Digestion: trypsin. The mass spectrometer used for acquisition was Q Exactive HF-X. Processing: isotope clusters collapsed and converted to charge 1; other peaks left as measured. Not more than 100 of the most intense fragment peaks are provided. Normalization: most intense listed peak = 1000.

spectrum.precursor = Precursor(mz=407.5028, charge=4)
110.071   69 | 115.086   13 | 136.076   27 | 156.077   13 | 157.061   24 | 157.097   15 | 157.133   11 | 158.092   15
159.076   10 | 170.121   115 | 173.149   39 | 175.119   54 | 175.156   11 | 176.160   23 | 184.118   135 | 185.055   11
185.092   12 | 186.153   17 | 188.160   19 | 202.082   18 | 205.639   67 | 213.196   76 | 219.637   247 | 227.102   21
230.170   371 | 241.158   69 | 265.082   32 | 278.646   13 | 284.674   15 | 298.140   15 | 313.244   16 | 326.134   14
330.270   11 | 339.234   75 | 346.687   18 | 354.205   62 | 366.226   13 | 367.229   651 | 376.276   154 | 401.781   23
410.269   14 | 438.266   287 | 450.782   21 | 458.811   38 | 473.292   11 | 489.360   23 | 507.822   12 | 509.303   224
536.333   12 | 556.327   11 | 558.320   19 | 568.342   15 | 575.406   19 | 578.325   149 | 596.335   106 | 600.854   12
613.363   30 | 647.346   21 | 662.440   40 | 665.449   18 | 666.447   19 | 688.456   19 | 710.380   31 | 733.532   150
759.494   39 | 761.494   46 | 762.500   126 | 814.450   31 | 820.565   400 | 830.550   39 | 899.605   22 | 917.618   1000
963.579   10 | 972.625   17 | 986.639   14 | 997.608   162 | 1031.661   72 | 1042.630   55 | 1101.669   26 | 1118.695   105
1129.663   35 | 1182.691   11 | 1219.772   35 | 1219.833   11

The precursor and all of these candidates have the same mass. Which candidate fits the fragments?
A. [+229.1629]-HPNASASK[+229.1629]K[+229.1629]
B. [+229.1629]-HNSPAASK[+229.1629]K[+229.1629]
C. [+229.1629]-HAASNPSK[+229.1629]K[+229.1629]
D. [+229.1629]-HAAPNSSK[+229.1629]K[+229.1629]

The answer is C. Match counts for b and y ions: 6 for A, 5 for B, 13 for C and 9 for D.

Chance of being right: 0.99
Marked peaks:
110.071 imm H
157.097 internal-PS-CO
159.076 internal-AS
184.118 b1(2+)
185.092 internal-PS
202.082 internal-SN
219.637 b2(2+)
230.170 intact tag
339.234 a1
346.687 b5-H2O(2+)
367.229 b1
376.276 y1
401.781 y3-H2O(2+)
410.269 a2
438.266 b2
507.822 y5-NH3(2+)
509.303 b3
568.342 a4
578.325 b4-H2O
596.335 b4
710.380 b5
733.532 y2
820.565 y3
899.605 y4-H2O
917.618 y4
1031.661 y5
1101.669 y6-NH3
1118.695 y6